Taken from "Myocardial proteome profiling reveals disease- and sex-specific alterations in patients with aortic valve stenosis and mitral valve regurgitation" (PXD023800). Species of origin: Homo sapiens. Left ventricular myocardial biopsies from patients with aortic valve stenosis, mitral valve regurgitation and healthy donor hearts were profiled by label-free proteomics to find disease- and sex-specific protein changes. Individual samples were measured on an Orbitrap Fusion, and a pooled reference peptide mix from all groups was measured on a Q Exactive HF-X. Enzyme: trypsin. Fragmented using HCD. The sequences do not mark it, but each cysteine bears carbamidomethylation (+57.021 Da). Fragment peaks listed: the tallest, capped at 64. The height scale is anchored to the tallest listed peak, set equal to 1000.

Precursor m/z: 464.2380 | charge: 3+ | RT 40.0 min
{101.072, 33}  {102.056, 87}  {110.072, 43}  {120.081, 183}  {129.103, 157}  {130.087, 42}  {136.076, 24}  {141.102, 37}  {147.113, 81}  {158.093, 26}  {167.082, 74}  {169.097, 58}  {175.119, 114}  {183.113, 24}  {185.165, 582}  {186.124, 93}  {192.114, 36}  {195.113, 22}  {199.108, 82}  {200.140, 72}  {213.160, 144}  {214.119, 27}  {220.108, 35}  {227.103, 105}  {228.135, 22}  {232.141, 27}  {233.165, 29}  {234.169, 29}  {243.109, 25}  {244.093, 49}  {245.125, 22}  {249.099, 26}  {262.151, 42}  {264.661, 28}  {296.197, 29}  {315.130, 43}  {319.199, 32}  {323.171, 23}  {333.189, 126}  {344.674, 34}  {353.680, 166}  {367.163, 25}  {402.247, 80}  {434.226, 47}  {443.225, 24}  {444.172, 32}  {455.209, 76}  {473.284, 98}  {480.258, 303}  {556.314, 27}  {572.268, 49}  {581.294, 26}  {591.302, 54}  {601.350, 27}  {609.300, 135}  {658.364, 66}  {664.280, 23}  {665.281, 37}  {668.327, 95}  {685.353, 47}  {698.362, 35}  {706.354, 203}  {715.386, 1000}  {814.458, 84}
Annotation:
  102.056 imm(E)
  120.081 imm(F)
  158.093 y1-NH3
  175.119 y1
  245.125 y2-NH3
  262.151 y2
  315.130 int. NEA
  333.189 y3
  344.674 y6-H2O^2
  353.680 y6^2
  443.225 int. KNEA
  444.172 int. NEAE
  480.258 y4
  556.314 b5
  609.300 y5
  668.327 b6-NH3
  685.353 b6
  706.354 y6
Interpretation: IKNEAEPEFASR
Confidence in the match: confident
Modifications: none | Elemental formula: C60H95N17O21 | Source protein: Dystrophin (DMD, P11532) | Location: 1115-1126 | Neutral mass: 1389.692 Da | Residues whose order the peaks leave open: I1-A5
Likely also present: LVGGQAGLGR, 2+, precursor 464.27. Ions: b2 213.160, y2 232.141, y4 402.247, y5 473.284, y7 658.364, y8 715.386, y9 814.458